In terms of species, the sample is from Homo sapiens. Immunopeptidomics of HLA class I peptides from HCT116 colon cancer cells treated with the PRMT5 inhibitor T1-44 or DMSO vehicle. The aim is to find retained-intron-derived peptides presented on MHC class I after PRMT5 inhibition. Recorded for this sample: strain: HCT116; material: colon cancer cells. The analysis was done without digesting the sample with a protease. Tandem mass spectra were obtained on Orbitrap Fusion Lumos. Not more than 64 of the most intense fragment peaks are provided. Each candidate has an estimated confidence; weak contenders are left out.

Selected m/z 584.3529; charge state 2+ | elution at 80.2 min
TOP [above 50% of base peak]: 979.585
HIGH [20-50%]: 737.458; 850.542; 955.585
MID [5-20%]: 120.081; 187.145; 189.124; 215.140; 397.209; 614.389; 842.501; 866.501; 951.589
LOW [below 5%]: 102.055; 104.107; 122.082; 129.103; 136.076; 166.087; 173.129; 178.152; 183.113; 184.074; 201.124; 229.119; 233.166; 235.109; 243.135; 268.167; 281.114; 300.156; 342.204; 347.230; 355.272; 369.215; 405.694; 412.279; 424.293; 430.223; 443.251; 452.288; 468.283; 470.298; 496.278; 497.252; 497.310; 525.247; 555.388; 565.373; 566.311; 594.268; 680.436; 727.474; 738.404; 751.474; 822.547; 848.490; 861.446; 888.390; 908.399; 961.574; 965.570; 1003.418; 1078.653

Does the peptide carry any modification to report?
No, there is none to report.

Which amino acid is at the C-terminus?
Alanine, A.

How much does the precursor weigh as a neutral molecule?
1166.691 Da, found by subtracting 1.00728 from the m/z and multiplying the difference by 2.

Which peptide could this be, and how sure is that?
KLLDIPGLEVA (confidence 99%)

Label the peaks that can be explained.
189.124,y2
355.272,b3
470.298,b4
680.436,b6
737.458,b7
850.542,b8
979.585,b9
1078.653,b10
300.156,y3-H2O
452.288,b4-H2O
565.373,b5-H2O
961.574,b9-H2O
822.547,a8
951.589,a9
201.124,LD-CO internal
215.140,LE-CO internal
229.119,LD internal
243.135,LE internal
268.167,IPG internal
342.204,LLD internal
397.209,PGLE internal
496.278,PGLEV internal
102.055,Imm-E